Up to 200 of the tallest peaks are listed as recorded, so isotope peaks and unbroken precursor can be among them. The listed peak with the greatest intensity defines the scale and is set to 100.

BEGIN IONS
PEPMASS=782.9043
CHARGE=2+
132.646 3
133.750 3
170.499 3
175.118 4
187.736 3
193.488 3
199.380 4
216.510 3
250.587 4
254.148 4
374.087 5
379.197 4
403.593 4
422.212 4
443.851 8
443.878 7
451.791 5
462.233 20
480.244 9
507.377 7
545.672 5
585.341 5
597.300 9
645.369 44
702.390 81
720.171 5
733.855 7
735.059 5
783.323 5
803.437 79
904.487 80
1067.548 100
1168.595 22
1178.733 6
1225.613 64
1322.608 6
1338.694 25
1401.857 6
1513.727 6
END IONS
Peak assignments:
175.118: y1 +R
645.369: y5
702.390: y6 +G
803.437: y7 +T
904.487: y8 +T
1067.548: y9 +Y
1168.595: y10 +T
1225.613: y11 +G
1338.694: y12 +L
379.197: b4-H2O
480.244: b5-H2O
Call: EPLGTYTTGPPYIR
Probability correct: 99%
Lower-ranked matches: -
Modifications: none | Molecular formula: C72H109N17O22 | Explained intensity: 77% | Stretches of unproven order: E1-P2, P10-I13

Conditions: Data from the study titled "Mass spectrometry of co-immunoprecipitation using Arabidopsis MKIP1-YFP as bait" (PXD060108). Species sampled: Arabidopsis thaliana. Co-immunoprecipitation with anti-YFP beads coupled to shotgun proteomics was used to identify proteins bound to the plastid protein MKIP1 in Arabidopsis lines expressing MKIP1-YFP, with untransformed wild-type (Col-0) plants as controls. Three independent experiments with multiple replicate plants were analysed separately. Sample details: strain: Col-0; extract: anti-YFP co-immunoprecipitate. The sample was digested using trypsin. MS used: Q Exactive. Fragment m/z values are singly charged equivalents where a charge could be assigned, and as recorded otherwise.